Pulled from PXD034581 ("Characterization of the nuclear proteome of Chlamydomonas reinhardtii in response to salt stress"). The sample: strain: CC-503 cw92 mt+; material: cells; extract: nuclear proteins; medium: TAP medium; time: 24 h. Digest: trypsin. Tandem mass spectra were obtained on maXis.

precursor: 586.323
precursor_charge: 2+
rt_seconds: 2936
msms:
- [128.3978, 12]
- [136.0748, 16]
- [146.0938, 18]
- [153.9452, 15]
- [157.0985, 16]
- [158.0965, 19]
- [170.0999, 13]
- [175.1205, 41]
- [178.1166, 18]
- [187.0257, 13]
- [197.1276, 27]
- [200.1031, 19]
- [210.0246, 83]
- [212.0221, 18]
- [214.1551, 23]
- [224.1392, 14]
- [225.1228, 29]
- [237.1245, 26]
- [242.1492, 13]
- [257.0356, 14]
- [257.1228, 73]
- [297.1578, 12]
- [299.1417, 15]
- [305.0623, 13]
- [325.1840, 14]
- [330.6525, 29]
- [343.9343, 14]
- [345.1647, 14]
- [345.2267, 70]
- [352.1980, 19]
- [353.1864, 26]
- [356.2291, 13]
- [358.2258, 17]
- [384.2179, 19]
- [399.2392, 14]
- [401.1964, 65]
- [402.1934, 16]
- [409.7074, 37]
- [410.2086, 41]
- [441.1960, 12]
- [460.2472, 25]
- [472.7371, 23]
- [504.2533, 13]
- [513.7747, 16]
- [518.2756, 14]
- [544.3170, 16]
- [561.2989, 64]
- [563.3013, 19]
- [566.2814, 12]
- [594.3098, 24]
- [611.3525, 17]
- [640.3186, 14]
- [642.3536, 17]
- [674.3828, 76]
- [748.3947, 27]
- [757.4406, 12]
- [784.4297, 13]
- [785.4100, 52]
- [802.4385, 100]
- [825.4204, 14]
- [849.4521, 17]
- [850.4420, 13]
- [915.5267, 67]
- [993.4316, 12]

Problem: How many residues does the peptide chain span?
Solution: Residue count: 11.

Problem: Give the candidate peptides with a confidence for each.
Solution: GAQLQLTDAVR (prob. 99%)

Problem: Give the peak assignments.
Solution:
y7	802.44
y6	674.38
b3	257.12
y3	345.23
y8	915.53
y5	561.30
y7-NH3	785.41
y1	175.12
b4-NH3	353.19
y4	460.25
b4-H2O	352.20
b6	611.35
y9-NH3^2+	513.77
y7-H2O	784.43

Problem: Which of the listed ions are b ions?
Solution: b3 and b6.

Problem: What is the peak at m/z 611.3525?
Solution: Peak m/z 611.3525 -> b6: the first 6 residues (GAQLQL), charge 1+.